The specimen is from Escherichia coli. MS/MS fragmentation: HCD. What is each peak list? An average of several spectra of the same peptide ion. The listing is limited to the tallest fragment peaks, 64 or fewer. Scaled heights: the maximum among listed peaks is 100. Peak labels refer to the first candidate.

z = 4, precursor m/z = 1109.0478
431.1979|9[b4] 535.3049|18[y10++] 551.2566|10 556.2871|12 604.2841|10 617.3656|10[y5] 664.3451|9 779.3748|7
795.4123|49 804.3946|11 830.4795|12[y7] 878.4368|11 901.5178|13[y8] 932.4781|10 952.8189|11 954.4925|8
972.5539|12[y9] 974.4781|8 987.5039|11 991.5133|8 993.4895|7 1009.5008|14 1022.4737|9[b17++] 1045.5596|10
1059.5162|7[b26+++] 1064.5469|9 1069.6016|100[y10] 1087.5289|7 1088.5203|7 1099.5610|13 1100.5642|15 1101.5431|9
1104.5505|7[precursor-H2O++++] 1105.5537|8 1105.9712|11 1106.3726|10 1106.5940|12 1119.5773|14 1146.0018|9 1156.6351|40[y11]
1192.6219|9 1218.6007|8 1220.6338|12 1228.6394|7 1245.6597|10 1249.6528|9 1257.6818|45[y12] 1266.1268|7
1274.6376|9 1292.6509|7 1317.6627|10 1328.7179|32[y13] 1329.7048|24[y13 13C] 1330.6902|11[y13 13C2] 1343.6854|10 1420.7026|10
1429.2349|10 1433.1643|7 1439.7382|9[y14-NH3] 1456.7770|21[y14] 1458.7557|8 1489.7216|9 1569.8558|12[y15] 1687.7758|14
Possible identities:
* DALMQEYDDKWHQNGLVMDKWFILQATSPAANVLETVR, good, 90%
Theoretical neutral mass: 4432.1620 Da; Bond coverage: 12 of 37; From protein: Aminopeptidase N (pepN, P04825); Protein positions: 729-766; Taxon: Escherichia coli